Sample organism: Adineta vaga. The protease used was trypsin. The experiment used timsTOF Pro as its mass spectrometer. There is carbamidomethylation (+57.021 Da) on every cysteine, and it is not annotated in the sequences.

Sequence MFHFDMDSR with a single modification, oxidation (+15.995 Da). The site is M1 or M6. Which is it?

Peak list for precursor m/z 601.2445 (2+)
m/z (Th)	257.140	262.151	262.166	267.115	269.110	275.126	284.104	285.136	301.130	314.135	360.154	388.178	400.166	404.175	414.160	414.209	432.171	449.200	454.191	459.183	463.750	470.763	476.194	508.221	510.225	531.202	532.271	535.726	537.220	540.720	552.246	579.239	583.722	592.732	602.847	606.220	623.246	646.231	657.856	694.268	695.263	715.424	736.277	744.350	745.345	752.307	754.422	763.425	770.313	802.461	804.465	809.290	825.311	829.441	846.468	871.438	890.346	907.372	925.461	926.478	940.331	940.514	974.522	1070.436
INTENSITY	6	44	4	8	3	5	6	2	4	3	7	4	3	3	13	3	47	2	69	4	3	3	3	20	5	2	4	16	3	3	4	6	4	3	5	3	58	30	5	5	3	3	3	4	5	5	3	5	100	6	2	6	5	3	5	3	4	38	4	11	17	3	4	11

The site of modification is M1; the peptide is M(ox)FHFDMDSR. Agreement with y7^2 at 454.191, y5 at 623.246 and y6 at 770.313 is found for M1 but not for M6.

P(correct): 0.99
Peaks accounted for: 770.31 -> y6, 454.19 -> y7^2, 623.25 -> y5, 432.17 -> b3, 262.15 -> y2, 907.37 -> y7, 508.22 -> y4, 940.33 -> b7, 414.16 -> b3-18, 267.12 -> a2, 360.15 -> y3-17, 257.14 -> internal-FH-28, 579.24 -> b4, 694.27 -> b5, 752.31 -> y6-18, 825.31 -> b6, 890.35 -> y7-17, 404.18 -> a3, 606.22 -> y5-17, 592.73 -> prec-17^2, 285.14 -> internal-FH, 531.20 -> internal-HFDM